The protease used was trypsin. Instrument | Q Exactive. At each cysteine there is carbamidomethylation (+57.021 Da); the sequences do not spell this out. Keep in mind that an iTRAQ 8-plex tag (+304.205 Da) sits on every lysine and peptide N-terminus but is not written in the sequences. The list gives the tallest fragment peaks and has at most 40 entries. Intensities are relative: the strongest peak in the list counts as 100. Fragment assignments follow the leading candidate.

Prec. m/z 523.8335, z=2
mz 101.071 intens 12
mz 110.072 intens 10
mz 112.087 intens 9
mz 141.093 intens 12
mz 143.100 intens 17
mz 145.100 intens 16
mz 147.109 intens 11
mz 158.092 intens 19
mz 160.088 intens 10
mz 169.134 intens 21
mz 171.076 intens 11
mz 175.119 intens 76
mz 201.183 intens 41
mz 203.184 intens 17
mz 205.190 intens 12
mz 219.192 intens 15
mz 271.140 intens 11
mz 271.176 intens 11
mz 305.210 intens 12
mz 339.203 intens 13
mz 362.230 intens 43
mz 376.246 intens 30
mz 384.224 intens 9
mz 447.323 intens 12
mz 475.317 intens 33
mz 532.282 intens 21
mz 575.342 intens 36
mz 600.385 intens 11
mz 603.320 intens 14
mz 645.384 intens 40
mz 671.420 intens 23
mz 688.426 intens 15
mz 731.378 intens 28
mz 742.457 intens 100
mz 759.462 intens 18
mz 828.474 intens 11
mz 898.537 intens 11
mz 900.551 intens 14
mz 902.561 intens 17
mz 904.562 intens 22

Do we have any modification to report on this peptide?
The answer is no.

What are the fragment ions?
* 175.119 = y(1)
* 600.385 = y(5)
* 671.420 = y(6)
* 376.246 = b(1)
* 575.342 = b(3)
* 688.426 = b(4)
* 759.462 = b(5)
* 158.092 = y(1)-17
* 271.176 = y(2)-17
* 384.224 = int AQLA
* 101.071 = immonium Q
* 112.087 = immonium R-17
* 305.210 = tag ion

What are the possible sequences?
AAQLAIR
ID confidence: probable, 95%

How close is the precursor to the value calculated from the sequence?
Against the calculated m/z of 523.8348, the error is -2.5 ppm.

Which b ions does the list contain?
b1, b3, b4 and b5.

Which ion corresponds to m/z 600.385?
m/z 600.385 is y(5): the last 5 residues (QLAIR), charge 1+.

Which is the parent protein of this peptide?
Large ribosomal subunit protein eL32 (RPL32, P62910), residues 115 to 121.